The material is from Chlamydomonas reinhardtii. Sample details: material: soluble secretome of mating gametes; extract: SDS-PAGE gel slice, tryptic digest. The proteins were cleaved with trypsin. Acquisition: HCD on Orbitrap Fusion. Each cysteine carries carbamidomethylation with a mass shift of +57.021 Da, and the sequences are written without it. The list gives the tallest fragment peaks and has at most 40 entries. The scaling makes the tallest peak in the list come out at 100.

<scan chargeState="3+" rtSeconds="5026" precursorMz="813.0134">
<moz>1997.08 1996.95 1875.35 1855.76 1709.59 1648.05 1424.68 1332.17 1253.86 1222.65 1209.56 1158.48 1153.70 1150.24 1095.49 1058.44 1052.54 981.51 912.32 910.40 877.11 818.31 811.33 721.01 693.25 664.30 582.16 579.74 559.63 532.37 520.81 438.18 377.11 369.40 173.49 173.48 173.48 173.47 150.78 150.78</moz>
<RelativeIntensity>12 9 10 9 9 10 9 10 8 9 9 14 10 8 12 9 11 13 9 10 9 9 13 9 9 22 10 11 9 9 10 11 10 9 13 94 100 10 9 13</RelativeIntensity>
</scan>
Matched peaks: y6 at 664.30, y7 +M[Oxidation] at 811.33, y8 +V at 910.40, y10 +TM[Oxidation] at 1158.48, y10++ at 579.74, b3 +CTD at 377.11, b6 +QST at 693.25
Proposed sequence: CTDQSTSIDASLTM[Oxidation]VM[Oxidation]GDDMVK
Reliability: high
Other possibilities: none
PTMs: oxidation on M14 and oxidation on M16
Chemical formula: C95H161N25O41S4
Mass error: +0.8 ppm
Bond coverage: 6 of 21
Measured neutral mass: 2436.018 Da